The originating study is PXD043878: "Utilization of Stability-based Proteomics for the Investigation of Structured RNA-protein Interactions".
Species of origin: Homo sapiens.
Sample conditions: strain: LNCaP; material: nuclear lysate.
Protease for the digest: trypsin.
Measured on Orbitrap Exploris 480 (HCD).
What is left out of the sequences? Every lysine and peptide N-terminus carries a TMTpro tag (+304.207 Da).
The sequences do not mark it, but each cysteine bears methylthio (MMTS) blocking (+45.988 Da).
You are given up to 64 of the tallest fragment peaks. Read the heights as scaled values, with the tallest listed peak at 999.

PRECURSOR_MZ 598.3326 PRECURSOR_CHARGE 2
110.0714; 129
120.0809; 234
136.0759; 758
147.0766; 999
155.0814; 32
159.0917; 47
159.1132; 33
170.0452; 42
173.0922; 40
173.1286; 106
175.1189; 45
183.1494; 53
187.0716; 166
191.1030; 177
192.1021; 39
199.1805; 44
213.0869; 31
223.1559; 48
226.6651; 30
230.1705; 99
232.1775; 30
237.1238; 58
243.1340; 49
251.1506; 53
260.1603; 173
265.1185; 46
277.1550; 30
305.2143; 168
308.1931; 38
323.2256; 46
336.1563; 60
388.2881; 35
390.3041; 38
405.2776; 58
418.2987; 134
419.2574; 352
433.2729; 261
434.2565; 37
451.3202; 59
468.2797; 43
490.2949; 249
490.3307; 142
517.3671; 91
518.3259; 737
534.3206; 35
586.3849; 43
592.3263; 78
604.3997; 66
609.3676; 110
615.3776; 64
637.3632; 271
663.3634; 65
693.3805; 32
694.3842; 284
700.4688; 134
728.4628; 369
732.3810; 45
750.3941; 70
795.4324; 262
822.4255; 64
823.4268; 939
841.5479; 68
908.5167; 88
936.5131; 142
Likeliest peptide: QGFGELLQ (confidence 99%)
Error: -5.2 ppm | Bond coverage: 7 of 7 | Source protein: DNA repair nuclease/redox regulator APEX1 (APEX1, P27695) | Residues: 238-245 | Protein's organism: Homo sapiens | Specificity: one end was not made by the enzyme
Fragment matches:
147.0766,y1
823.4268,b5
694.3842,b4
637.3632,b3
795.4324,a5
433.2729,b1
490.2949,b2
120.0809,F immonium
260.1603,y2
305.2143,intact tag
187.0716,int GE
936.5131,b6
609.3676,a3
908.5167,a6
405.2776,a1
243.1340,y2-NH3